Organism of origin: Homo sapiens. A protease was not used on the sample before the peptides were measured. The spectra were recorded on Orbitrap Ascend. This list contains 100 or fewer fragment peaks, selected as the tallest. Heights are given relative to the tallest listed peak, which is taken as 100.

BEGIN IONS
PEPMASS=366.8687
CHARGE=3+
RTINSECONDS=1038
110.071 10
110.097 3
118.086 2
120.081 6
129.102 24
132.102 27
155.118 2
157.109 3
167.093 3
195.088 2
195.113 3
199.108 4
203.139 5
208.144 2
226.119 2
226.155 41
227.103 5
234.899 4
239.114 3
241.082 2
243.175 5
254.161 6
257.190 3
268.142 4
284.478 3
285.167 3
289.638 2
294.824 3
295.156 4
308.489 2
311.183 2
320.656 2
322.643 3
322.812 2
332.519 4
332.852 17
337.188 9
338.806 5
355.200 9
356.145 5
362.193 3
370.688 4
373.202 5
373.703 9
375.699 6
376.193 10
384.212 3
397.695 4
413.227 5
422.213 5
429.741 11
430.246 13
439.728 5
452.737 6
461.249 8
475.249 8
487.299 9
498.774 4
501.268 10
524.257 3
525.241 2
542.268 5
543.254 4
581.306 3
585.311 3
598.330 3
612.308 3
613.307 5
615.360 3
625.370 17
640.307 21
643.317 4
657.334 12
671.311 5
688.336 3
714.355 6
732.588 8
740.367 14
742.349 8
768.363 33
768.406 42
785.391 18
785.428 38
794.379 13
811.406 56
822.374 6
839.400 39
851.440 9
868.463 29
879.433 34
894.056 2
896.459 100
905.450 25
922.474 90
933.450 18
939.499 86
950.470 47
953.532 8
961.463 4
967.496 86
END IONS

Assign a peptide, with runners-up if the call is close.
1) KPEEQRQAL, probability 0.99

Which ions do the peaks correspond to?
896.459: b7
967.496: b8
939.499: a8
950.470: b8-NH3
768.406: b6
226.155: b2
879.433: b7-NH3
768.363: int. PEEQRQ
868.463: a7
132.102: y1
640.307: int. PEEQR
376.193: b6-NH3(2+)
355.200: b3
337.188: b3-H2O
487.299: y4
475.249: b8-H2O(2+)
375.699: b6-H2O(2+)
356.145: int. PEE
439.728: b7-H2O(2+)
542.268: int. EQRQ
413.227: int. QRQ
203.139: y2
543.254: int. EEQR
598.330: y5-NH3
615.360: y5
208.144: b2-H2O

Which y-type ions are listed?
y1, y2, y4 and y5.

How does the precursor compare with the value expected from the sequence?
Calc. m/z 366.8683, error +1.2 ppm.

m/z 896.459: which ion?
The ion observed at m/z 896.459 is b7. It represents the first 7 residues (KPEEQRQ), charge 1+.